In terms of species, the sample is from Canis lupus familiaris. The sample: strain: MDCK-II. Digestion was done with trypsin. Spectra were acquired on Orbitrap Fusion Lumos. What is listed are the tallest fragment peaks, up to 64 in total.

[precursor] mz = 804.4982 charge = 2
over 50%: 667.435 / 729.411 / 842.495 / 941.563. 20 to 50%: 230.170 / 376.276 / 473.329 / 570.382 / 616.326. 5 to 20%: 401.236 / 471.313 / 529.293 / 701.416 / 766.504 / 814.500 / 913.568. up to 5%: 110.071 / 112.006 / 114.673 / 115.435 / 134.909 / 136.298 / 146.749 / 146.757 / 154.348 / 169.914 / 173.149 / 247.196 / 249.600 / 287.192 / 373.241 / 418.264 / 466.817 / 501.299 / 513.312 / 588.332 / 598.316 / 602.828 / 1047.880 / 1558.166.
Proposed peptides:
1. [TMT6plex]-GNQSLIVPPPK[TMT6plex] - 0.99
Mods: a TMT 6/10/11-plex tag on the N-terminus and a TMT 6/10/11-plex tag on K11
Chemical formula: C68[13C]8H128N16[15N]2O19
Share of listed intensity explained: 89%
Backbone bonds with an ion: 10 of 10
Measured neutral mass: 1606.982 Da
Ions assigned: 667.435 y4 | 842.495 b6 | 941.563 b7 | 729.411 b5 | 570.382 y3 | 473.329 y2 | 230.170 whole tag | 616.326 b4 | 376.276 y1 | 701.416 a5 | 814.500 a6 | 529.293 b3 | 913.568 a7 | 766.504 y5 | 401.236 b2 | 373.241 a2 | 598.316 b4-H2O | 588.332 a4 | 287.192 b1 | 501.299 a3